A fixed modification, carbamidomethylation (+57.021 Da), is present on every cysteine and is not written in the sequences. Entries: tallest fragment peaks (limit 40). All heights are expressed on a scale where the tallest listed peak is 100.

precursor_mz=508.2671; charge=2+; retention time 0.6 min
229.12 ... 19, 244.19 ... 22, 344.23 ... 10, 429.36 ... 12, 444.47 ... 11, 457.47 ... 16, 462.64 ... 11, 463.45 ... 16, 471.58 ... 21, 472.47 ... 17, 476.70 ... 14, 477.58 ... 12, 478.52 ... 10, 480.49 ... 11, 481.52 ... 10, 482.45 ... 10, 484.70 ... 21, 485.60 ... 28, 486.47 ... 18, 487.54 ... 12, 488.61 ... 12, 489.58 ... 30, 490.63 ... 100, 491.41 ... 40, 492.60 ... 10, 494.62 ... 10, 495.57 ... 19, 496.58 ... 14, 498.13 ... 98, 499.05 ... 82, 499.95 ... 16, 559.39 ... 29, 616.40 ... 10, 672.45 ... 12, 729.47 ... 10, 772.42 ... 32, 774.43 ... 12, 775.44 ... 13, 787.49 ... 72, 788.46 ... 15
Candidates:
* VEDISLDPK 0.99
Modifications: none | Elemental formula: C44H74N10O17 | Monoisotopic mass: 1014.5233 Da | Precursor error: -3.6 ppm | Order taken from the database: V1-E2, S5-D7, P8-K9
Fragment annotation: 244.19: y2, 559.39: y5, 672.45: y6, 787.49: y7, 229.12: b2, 344.23: b3, 772.42: b7, 788.46: y7 iso1

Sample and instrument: Enzymatic digestion was performed using trypsin. The spectra were recorded on LTQ Orbitrap Velos. Fragment tolerance: 0.5 m/z.